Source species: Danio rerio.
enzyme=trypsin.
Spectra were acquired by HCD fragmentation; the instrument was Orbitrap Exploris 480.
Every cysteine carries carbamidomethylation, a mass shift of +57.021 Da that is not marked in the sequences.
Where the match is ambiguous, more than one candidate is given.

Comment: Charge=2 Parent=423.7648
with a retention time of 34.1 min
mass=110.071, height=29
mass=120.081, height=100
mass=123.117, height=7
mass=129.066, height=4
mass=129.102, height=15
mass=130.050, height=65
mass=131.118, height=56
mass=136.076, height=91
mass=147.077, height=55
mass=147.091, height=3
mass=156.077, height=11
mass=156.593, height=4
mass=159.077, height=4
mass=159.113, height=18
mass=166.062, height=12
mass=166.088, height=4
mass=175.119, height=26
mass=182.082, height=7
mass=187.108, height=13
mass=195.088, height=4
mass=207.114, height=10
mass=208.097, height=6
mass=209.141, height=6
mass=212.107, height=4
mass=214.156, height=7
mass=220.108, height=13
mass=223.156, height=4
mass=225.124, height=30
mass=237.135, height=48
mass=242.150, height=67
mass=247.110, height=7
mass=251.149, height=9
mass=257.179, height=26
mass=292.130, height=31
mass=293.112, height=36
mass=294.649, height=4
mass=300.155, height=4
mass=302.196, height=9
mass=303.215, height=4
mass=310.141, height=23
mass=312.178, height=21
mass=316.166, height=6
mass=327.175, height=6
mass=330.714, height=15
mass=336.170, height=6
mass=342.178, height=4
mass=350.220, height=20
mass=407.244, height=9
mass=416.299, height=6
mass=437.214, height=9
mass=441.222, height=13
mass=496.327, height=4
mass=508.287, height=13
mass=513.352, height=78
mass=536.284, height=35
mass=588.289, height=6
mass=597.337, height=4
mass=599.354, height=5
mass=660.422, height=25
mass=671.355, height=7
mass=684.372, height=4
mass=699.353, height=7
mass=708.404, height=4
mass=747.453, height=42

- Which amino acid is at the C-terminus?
  R (arginine).

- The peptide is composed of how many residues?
  Its length is 7 residues.

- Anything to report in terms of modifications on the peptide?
  No, none.

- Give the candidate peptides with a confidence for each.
  VSFPIKR
Estimated confidence: very strong

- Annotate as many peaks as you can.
  immonium F (120.081), a2 (159.113), y1 (175.119), b2 (187.108), y4 2+ (257.179), y2 (303.215), b3-H2O (316.166), y5 2+ (330.714), y3 (416.299), y4-NH3 (496.327), y4 (513.352), y5 (660.422), y6 (747.453)

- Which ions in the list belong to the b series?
  b2.

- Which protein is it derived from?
  Glutamate dehydrogenase 1, mitochondrial (glud1a, Q6NZ29), residues 104 to 110 (other genes whose proteins hold it: 1).

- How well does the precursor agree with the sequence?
  Theory gives m/z 423.7634; the error is then +3.2 ppm.